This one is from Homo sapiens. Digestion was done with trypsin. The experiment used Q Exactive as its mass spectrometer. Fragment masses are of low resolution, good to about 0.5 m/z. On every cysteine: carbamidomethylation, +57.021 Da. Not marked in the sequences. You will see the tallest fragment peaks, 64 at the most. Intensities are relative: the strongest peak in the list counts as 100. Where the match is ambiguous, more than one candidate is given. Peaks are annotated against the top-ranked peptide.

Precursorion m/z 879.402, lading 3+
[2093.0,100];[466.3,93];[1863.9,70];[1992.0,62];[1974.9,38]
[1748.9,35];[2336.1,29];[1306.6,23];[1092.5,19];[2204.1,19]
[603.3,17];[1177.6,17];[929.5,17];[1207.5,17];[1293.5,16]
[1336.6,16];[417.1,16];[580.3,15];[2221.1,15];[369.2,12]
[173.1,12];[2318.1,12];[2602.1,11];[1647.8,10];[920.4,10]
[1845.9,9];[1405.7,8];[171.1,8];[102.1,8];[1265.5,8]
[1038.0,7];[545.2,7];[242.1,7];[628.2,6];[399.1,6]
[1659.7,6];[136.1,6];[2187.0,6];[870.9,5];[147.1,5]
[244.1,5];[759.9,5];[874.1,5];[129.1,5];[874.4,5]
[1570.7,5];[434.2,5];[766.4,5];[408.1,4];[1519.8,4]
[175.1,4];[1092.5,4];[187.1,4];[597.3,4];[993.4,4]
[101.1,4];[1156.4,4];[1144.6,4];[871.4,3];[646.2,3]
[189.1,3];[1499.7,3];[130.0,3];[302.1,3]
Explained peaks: 147.1 y1 +K; 580.3 y5; 920.4 y9; 1177.6 y11 +TR; 1306.6 y12 +E; 1405.7 y13 +V; 759.9 y14++ +L; 1647.8 y15 +E; 874.1 y16++ +V; 173.1 b2 +DG; 302.1 b3 +E; 417.1 b4 +D; 545.2 b5 +Q; 646.2 b6 +T; 129.1 y1-H2O; 399.1 b4-H2O; 628.2 b6-H2O; 871.4 b8-H2O
Likeliest peptide: DGEDQTQDVELVETRPAGDGTFQK selected as M+1 [very likely]
Modified residues: none | Backbone bonds with an ion: 14 of 23 | Neutral mass: 2635.184 Da (M+1 peak) | Order not shown by the fragments: D1-G2, Q7-D8, T14-R15, P16-D19, G20-Q23